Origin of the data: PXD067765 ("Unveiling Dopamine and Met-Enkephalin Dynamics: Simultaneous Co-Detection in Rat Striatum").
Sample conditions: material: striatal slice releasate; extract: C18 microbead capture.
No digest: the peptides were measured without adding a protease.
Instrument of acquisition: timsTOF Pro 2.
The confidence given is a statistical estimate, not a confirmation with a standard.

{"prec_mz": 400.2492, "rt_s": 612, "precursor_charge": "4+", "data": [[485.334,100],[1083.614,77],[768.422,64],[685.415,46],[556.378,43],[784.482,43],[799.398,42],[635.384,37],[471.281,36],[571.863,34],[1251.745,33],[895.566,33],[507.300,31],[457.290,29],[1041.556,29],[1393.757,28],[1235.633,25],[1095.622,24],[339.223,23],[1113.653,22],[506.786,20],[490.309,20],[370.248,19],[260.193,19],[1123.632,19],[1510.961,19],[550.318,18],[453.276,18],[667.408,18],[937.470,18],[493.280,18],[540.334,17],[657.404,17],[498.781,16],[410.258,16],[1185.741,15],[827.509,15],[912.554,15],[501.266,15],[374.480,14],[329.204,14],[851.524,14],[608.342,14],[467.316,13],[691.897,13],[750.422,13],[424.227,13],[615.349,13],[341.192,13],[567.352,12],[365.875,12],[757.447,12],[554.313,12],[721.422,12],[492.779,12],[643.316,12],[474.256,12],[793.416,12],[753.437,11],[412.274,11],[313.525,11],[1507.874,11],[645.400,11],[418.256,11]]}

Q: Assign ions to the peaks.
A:
| m/z | ion |
|---|---|
| 260.193 | y2 +LK |
| 485.334 | y4 +PK |
| 556.378 | y5 +A |
| 685.415 | y6 +E |
| 784.482 | y7 +V |
| 912.554 | y8 +K |
| 507.300 | y9^2 +T |
| 635.384 | y11^2 +QK |
| 1510.961 | y13 +KI |
| 329.204 | b3 +SKI |
| 457.290 | b4 +Q |
| 1113.653 | b10 |
| 667.408 | y6-18 |
| 1251.745 | y11-18 |
| 567.352 | b5-18 |
| 895.566 | b8-18 |
| 1095.622 | b10-18 |
| 471.281 | int IQKT |

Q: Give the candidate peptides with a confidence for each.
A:
* SKIQKTKVEAPKLK (0.99)

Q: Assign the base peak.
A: Peak m/z 485.334 -> y4: the last 4 residues (PKLK), charge 1+.

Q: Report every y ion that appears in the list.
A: y2, y4, y5, y6, y7, y8, y9, y11 and y13.

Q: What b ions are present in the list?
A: b3, b4 and b10.

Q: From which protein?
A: Neurofilament medium polypeptide (Nefm, P12839), residues 434 to 447.